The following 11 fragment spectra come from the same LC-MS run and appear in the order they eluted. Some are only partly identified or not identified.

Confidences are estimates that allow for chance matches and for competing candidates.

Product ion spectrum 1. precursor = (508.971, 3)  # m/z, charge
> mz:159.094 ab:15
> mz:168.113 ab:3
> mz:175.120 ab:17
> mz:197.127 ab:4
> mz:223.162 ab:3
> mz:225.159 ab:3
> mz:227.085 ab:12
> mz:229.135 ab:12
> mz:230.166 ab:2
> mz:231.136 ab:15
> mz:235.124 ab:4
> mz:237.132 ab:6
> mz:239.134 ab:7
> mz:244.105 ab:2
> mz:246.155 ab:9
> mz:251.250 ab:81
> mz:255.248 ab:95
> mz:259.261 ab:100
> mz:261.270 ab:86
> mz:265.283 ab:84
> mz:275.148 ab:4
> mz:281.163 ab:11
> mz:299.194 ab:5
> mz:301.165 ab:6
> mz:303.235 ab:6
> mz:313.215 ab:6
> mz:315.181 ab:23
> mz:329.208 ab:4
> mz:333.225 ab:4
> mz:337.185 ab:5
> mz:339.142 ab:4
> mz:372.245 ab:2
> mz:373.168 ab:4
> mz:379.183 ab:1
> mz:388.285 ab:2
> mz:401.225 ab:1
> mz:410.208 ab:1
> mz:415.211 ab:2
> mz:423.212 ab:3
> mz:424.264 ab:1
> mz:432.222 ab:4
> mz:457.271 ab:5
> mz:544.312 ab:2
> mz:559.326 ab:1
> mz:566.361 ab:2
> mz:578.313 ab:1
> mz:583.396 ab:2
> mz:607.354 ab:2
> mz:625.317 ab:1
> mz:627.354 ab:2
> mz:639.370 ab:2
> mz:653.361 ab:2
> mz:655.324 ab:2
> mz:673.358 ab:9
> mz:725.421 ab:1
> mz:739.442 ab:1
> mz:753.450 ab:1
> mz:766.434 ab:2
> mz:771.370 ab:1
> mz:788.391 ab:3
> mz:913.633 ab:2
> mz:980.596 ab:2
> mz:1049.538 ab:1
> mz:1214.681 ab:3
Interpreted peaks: 175.120 = y1; 673.358 = y6; 246.155 = y2; 337.185 = y6++; 432.222 = y4; 788.391 = y7; 980.596 = b3; 771.370 = y7-NH3
Peptide: (tmtpro)-K(tmtpro)DQLADAR
Certainty: strong, 90%
Modifications: a TMTpro tag on the N-terminus and a TMTpro tag on K1
Backbone bonds with an ion: 6 of 7

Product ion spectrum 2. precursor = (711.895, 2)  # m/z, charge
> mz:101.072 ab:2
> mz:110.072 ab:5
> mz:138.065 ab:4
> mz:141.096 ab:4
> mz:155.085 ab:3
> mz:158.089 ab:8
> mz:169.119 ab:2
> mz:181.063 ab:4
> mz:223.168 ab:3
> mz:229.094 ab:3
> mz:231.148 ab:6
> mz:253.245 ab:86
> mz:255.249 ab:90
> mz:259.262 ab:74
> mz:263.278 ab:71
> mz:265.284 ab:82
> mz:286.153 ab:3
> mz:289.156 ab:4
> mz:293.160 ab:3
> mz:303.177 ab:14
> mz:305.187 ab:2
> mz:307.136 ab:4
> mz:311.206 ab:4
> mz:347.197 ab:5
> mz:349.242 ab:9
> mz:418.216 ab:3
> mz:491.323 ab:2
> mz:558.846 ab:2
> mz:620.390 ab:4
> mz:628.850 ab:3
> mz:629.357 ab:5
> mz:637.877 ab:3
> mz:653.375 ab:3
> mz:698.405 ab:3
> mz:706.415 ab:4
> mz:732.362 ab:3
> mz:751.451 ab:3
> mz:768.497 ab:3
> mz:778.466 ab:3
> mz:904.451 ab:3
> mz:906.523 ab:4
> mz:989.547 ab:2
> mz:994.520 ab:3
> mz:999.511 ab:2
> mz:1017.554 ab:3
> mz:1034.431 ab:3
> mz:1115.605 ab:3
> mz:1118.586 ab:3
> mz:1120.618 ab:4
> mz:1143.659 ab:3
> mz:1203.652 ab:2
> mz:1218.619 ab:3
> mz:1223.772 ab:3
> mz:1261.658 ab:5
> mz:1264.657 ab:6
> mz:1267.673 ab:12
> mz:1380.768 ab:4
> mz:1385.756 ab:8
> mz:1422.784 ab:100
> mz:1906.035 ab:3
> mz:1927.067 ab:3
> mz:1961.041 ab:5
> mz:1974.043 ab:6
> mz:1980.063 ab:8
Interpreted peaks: 1422.784 = prec; 303.177 = y2; 620.390 = b3; 1120.618 = b8; 906.523 = b6; 778.466 = b5; 286.153 = y2-NH3; 732.362 = y6; 904.451 = y8; 999.511 = y9-H2O; 101.072 = Q immonium
Peptide: (tmtpro)-TLTASQVDQR
Certainty: strong, 90%
Modifications: a TMTpro tag on the N-terminus
Backbone bonds with an ion: 6 of 9
From protein: TBC1 domain family member 2A (Tbc1d2, A0A9J7FKJ3)
Species: Cricetulus griseus

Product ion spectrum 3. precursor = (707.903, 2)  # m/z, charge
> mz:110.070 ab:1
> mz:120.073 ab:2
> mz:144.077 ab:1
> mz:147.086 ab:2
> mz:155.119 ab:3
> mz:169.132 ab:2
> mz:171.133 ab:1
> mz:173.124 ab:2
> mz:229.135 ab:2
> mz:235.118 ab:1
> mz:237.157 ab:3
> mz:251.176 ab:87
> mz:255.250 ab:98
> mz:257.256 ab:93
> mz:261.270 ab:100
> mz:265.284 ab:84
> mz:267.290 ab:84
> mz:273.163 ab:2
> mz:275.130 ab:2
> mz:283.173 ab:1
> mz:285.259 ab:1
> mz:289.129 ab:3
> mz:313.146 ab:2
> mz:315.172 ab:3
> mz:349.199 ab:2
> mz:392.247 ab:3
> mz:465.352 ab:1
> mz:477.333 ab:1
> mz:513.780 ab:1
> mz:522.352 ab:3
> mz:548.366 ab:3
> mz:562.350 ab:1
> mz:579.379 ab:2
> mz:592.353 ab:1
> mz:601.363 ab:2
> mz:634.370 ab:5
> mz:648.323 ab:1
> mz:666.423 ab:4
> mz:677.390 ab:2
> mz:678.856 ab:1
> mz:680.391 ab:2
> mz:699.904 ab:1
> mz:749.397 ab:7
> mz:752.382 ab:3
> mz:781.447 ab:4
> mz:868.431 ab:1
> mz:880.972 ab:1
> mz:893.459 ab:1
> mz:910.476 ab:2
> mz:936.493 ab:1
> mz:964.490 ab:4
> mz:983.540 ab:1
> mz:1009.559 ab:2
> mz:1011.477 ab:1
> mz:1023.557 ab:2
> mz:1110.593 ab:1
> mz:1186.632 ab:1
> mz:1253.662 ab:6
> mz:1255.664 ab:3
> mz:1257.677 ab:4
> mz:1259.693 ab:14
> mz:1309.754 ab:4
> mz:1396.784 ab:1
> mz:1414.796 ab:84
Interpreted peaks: 1414.796 = prec; 749.397 = b4; 634.370 = b3; 781.447 = y4; 666.423 = y3; 964.490 = b6; 392.247 = b1; 579.379 = y2; 910.476 = y5; 1023.557 = y6; 893.459 = y5-NH3; 936.493 = a6; 562.350 = y2-NH3; 477.333 = a2
Peptide: (tmtpro)-SLEDSQK(tmtpro)
Certainty: strong, 90%
Modifications: a TMTpro tag on the N-terminus and a TMTpro tag on K7
Backbone bonds with an ion: 6 of 6

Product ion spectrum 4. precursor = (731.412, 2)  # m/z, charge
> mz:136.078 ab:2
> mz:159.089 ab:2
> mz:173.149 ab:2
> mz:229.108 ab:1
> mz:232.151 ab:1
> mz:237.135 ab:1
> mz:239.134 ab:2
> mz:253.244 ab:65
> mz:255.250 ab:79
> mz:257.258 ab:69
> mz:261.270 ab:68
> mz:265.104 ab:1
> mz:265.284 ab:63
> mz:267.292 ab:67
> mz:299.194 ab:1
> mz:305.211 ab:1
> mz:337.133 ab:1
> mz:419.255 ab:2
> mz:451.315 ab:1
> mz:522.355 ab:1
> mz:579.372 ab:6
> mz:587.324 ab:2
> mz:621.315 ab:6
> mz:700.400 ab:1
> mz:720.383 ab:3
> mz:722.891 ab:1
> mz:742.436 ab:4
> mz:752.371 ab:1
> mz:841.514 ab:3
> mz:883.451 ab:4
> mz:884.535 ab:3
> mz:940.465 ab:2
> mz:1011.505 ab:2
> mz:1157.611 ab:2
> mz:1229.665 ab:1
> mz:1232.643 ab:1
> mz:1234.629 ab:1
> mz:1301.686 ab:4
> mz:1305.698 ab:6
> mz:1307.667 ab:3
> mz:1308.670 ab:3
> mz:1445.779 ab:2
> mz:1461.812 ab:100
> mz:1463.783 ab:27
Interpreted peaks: 1461.812 = prec; 621.315 = b3; 579.372 = y3; 883.451 = b5; 742.436 = y4; 720.383 = b4; 841.514 = y5; 1011.505 = b7; 940.465 = b6; 136.078 = Y immonium; 419.255 = b1; 522.355 = y2; 451.315 = y1; 305.211 = whole tag; 722.891 = prec-NH3++
Peptide: (tmtpro)-NSDVYGAK(tmtpro)
Certainty: strong, 90%
Modifications: a TMTpro tag on the N-terminus and a TMTpro tag on K8
Backbone bonds with an ion: 6 of 7

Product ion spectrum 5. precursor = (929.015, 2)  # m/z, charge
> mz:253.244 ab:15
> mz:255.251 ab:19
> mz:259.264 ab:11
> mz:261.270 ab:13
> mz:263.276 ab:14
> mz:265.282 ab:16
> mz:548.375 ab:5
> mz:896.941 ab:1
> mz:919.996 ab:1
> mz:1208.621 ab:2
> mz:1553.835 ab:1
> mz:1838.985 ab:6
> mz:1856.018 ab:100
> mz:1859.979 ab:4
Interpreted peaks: 548.375 = y2; 1208.621 = b9; 919.996 = prec-H2O++
Peptide: (tmtpro)-SDLNATTNSTPK(tmtpro)
Certainty: weak, 60%
Close rivals: none of these (weak, 40%)

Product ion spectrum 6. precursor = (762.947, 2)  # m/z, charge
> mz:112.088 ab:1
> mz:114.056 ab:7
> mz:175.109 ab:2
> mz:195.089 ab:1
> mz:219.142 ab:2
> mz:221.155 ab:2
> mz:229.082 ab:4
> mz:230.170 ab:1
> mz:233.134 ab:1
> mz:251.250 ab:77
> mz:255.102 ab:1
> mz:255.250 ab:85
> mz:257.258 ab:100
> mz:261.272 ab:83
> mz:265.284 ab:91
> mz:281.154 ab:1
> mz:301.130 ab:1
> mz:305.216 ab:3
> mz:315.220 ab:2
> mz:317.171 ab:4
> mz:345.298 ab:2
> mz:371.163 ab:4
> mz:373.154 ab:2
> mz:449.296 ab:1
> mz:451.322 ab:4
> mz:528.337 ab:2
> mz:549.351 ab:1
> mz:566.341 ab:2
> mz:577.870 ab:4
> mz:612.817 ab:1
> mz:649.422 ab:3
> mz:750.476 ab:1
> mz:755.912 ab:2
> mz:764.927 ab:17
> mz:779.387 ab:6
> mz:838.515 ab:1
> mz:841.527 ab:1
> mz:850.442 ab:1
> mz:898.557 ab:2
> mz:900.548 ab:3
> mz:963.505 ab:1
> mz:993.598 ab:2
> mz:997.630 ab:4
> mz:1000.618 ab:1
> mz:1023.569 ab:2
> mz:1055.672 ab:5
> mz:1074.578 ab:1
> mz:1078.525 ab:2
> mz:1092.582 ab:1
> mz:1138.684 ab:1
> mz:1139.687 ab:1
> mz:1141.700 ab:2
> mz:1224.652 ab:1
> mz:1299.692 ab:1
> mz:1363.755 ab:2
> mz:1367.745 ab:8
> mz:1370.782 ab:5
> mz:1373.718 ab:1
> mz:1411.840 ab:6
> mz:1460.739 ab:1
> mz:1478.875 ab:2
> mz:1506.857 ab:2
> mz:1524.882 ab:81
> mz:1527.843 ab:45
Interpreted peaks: 1524.882 = prec; 114.056 = b1; 1411.840 = y8; 1055.672 = y4; 371.163 = b4; 451.322 = y1; 577.870 = y5++; 229.082 = b2; 305.216 = whole tag; 566.341 = y2; 528.337 = y4++; 1074.578 = b8
Peptide: (ac)-ADAAVGK(tmtpro)DK(tmtpro)
Certainty: strong, 90%
Modifications: acetylation on the N-terminus, a TMTpro tag on K7 and a TMTpro tag on K9
Backbone bonds with an ion: 6 of 8
From protein: Chromatin accessibility complex protein 1 (Chrac1, G3I7E4)
Species: Cricetulus griseus

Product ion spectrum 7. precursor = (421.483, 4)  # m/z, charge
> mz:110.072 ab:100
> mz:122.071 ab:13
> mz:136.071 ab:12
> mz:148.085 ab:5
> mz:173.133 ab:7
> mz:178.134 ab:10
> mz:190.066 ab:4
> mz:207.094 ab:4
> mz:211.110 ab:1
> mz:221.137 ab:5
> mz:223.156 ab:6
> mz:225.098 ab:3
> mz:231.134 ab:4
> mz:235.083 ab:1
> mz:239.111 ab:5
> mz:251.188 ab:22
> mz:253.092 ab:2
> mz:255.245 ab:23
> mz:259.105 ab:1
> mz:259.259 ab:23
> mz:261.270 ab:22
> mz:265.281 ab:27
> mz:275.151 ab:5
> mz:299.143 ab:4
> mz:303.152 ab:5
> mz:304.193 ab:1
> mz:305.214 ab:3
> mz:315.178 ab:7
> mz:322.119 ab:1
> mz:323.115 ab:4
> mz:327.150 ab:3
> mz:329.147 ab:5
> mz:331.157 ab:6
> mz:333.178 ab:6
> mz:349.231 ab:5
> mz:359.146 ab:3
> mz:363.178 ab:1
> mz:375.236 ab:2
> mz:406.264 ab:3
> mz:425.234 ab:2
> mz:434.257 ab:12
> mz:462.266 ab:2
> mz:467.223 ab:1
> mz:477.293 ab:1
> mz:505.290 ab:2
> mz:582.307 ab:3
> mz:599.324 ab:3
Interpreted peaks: 110.072 = H immonium; 434.257 = b1; 582.307 = y5-NH3; 406.264 = a1; 599.324 = y5; 305.214 = whole tag; 505.290 = b2; 462.266 = y4; 375.236 = y3; 477.293 = a2; 467.223 = int(THID)
Peptide: (tmtpro)-EALTHIDHSLSR
Certainty: strong, 90%
Modifications: a TMTpro tag on the N-terminus
Backbone bonds with an ion: 5 of 11
From protein: Methionine--tRNA ligase, cytoplasmic (Mars1, G3HW44)
Species: Cricetulus griseus

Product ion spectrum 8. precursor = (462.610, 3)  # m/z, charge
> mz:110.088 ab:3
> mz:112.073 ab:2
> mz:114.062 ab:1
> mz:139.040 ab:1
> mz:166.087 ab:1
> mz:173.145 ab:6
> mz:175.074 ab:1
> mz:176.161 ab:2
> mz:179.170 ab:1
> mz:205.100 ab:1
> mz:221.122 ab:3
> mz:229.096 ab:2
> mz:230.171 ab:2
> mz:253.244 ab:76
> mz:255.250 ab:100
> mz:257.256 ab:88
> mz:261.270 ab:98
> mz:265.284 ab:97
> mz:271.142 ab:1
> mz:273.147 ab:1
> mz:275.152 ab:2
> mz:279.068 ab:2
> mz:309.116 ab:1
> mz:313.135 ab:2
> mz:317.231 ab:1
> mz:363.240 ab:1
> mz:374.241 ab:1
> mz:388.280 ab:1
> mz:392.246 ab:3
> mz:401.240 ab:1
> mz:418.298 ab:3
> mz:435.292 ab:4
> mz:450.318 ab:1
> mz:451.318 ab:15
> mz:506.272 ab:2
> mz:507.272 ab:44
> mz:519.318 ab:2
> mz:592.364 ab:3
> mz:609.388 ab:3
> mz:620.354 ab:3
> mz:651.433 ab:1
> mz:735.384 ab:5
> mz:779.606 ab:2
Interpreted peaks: 507.272 = b2; 451.318 = y1; 735.384 = b4; 392.246 = b1; 592.364 = a3; 620.354 = b3; 651.433 = y3
Peptide: (tmtpro)-SDLDSLK(tmtpro)
Certainty: strong, 90%
Modifications: a TMTpro tag on the N-terminus and a TMTpro tag on K7
Backbone bonds with an ion: 5 of 6

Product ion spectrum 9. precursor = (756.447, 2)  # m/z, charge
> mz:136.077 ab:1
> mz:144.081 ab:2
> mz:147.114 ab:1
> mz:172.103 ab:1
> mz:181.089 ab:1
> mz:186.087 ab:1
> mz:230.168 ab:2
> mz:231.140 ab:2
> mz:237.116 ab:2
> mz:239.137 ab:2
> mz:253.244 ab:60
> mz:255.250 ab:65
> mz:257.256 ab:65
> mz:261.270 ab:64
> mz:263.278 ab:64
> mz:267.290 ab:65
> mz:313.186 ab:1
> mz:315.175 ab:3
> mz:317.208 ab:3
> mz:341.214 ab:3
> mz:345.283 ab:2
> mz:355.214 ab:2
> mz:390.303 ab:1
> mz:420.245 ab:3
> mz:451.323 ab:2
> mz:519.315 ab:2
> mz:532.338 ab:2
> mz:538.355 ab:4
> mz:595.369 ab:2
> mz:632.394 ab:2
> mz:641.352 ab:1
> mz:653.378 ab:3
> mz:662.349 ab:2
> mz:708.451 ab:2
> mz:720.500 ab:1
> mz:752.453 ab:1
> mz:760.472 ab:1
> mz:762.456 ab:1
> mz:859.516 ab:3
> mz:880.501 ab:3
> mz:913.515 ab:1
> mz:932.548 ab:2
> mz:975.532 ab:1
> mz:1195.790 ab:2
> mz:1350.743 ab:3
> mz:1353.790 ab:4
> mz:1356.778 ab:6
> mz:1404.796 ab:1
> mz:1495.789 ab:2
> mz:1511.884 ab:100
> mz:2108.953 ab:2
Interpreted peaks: 538.355 = y2; 420.245 = b1; 653.378 = y3; 859.516 = b6; 880.501 = y6; 632.394 = b3; 519.315 = b2; 451.323 = y1; 752.453 = y4
Peptide: (tmtpro)-DVIGAVDSK(tmtpro)
Certainty: strong, 90%
Modifications: a TMTpro tag on the N-terminus and a TMTpro tag on K9
Backbone bonds with an ion: 7 of 8

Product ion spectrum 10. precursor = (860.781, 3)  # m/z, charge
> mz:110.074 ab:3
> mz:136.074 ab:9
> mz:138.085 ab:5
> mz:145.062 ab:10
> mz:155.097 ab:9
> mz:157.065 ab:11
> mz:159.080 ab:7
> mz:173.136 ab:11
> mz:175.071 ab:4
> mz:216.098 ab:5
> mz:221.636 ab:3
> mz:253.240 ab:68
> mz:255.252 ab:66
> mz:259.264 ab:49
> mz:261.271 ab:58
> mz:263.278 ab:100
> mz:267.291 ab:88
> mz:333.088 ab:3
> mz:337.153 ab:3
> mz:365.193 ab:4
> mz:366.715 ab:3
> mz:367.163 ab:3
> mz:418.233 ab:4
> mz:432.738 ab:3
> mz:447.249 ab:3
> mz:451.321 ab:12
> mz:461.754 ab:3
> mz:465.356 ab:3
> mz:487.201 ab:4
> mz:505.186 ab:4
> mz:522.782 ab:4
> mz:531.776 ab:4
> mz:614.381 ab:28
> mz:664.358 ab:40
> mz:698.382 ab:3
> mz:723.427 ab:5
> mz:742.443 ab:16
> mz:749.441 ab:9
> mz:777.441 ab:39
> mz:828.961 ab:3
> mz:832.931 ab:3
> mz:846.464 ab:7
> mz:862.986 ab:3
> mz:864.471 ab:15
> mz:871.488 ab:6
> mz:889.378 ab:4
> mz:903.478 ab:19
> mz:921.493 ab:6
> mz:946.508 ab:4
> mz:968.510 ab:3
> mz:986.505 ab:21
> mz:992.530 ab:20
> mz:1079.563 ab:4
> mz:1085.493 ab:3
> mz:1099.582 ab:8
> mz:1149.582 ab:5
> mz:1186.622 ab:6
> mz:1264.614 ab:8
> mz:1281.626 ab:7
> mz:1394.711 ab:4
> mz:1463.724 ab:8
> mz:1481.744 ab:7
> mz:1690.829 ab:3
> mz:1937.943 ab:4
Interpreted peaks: 664.358 = b4; 777.441 = b5; 614.381 = y2; 986.505 = y5; 992.530 = b8; 903.478 = b7-H2O; 742.443 = y3; 864.471 = b6; 451.321 = y1; 136.074 = Y immonium; 749.441 = a5; 1264.614 = b11-NH3; 1099.582 = y6; 1463.724 = b13-H2O; 1481.744 = b13; 1281.626 = b11; 846.464 = b6-H2O; 871.488 = y4; 921.493 = b7; 1186.622 = y7; 1149.582 = b10-NH3; 216.098 = int(SGA); 1394.711 = b12; 1079.563 = b9; 968.510 = y5-H2O
Peptide: (tmtpro)-TGSNISGASSDISLDEQYK(tmtpro)
Certainty: very strong, 99%
Modifications: a TMTpro tag on the N-terminus and a TMTpro tag on K19
Backbone bonds with an ion: 14 of 18

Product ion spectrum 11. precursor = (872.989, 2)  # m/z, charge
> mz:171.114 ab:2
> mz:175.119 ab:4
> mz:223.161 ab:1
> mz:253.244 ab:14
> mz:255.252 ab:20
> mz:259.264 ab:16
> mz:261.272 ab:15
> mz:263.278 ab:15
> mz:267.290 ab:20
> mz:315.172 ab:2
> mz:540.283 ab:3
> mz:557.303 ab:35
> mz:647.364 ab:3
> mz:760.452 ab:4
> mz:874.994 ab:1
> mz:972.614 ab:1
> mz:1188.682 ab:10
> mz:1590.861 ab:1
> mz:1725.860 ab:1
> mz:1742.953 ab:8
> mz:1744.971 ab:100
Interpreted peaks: 1744.971 = prec; 557.303 = y5; 1188.682 = b8; 760.452 = b4; 175.119 = y1; 647.364 = b3; 540.283 = y5-NH3; 972.614 = b6
Peptide: (tmtpro)-VQDILVTDPPTSR
Certainty: strong, 90%
Modifications: a TMTpro tag on the N-terminus
Backbone bonds with an ion: 5 of 12

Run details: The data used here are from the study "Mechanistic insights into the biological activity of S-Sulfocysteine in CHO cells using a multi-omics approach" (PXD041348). Species: Cricetulus griseus. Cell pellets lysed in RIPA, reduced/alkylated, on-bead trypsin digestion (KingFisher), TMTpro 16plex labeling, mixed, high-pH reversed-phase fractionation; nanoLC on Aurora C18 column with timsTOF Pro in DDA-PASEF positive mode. Conditions of this sample: run type: fraction series; strain: CHO-K1 GS; material: cells; extract: tryptic peptides, high pH reversed-phase fraction; fraction: fraction 2. Proteins were subjected to digestion with trypsin. Run on timsTOF Pro.